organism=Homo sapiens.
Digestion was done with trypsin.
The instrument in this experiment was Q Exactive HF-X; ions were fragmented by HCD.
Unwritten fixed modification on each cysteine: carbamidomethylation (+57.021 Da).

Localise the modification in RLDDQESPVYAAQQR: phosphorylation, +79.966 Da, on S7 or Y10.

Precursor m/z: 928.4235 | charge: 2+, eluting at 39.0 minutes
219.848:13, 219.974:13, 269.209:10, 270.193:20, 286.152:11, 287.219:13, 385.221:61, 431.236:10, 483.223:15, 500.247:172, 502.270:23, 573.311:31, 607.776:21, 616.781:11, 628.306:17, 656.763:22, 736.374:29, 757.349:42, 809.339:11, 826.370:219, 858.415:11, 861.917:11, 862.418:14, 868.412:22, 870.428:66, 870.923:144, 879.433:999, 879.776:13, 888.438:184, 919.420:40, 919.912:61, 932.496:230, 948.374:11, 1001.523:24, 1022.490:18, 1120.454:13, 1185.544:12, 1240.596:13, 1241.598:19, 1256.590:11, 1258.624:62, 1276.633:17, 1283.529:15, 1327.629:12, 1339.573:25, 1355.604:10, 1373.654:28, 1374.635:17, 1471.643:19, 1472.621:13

y6 at 736.374 and y8 at 932.496: consistent with S7, not with Y10. The modified residue is S7: RLDDQES[Phospho]PVYAAQQR.

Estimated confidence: 0.99
Peak annotations: 270.193 b2, 286.152 y2-NH3, 385.221 b3, 431.236 y3, 483.223 b4-NH3, 500.247 b4, 502.270 y4, 573.311 y5, 628.306 b5, 736.374 y6, 757.349 b6, 826.370 b7-H3PO4, 879.433 precursor-H3PO4^2+, 919.420 precursor-H2O^2+, 919.912 precursor-NH3^2+, 932.496 y8, 1001.523 y9-H3PO4, 1022.490 b9-H3PO4, 1185.544 b10-H3PO4, 1256.590 b11-H3PO4, 1258.624 y11-H3PO4, 1283.529 b10, 1327.629 b12-H3PO4, 1339.573 y11-NH3, 1373.654 y12-H3PO4